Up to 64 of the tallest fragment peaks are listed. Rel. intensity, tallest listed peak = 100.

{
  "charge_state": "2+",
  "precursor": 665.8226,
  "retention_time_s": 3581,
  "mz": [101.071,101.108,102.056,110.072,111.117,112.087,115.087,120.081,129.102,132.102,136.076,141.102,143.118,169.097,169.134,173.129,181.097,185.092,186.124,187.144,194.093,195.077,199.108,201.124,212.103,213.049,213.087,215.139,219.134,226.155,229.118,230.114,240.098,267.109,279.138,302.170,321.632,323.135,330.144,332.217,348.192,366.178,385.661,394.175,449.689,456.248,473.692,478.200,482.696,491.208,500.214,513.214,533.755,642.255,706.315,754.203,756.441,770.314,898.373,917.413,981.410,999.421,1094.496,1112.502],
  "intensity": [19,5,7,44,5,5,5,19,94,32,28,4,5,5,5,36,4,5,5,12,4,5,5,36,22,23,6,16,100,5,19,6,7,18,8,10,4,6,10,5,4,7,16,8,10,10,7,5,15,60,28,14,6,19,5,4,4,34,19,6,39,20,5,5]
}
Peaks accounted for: 101.071 immonium Q | 102.056 immonium E | 110.072 immonium H | 132.102 y1 | 187.144 int TL-CO | 201.124 y2-H2O | 212.103 int QT-H2O | 215.139 int TL | 219.134 y2 | 229.118 int EV | 230.114 int QT | 267.109 b2 | 302.170 int TLS | 321.632 b5++ | 332.217 y3 | 366.178 b3 | 385.661 b6++ | 449.689 b7++ | 491.208 b8-H2O++ | 500.214 b8++ | 513.214 b4 | 642.255 b5 | 706.315 b6-CH4SO | 770.314 b6 | 898.373 b7 | 981.410 b8-H2O | 999.421 b8 | 1094.496 b9-H2O | 1112.502 b9
Plausible peptides:
- HEVM(ox)EQQTLSI [0.50]
- HEVM(ox)EQQTISI [0.50]

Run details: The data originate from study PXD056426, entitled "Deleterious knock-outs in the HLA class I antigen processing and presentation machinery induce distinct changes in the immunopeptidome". The biological material was derived from Homo sapiens. Experimental condition: strain: HAP1; material: cultured cells; extract: HLA class I immunopeptides (W6/32 immunoprecipitation). No enzymatic digestion preceded the measurement of these peptides. Instrument: Q Exactive HF; fragmentation: HCD.